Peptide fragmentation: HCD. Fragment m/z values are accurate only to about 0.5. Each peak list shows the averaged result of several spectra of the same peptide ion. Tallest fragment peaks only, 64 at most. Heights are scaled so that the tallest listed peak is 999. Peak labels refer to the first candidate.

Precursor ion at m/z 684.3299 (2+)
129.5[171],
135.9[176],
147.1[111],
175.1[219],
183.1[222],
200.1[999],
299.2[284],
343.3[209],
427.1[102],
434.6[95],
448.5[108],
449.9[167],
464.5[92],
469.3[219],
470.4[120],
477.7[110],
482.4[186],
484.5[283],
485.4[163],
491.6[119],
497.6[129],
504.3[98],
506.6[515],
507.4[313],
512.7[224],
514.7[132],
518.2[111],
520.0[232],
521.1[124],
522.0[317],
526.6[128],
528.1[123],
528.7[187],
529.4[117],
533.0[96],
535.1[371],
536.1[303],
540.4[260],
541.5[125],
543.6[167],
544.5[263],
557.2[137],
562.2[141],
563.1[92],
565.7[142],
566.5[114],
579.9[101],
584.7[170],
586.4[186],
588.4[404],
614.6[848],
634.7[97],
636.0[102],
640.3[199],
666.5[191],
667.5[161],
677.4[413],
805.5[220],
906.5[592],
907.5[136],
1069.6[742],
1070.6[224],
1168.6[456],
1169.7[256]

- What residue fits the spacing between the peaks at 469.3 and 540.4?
  The distance between the peaks is 71.1, which fits the residue mass of alanine (A), 71.0.

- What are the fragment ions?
  175.1 y1
469.3 y3
540.4 y4
677.4 y5
805.5 y6
906.5 y7
1069.6 y8
535.1 y8^2
1168.6 y9
200.1 b2
299.2 b3
183.1 b2-NH3
541.5 y4 M+1
907.5 y7 M+1
1070.6 y8 M+1
1169.7 y9 M+1

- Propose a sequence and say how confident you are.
  AQVYTQHAYMR
P(correct): 99%
Next best: none

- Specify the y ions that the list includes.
  y1, y3, y4, y5, y6, y7, y8 and y9.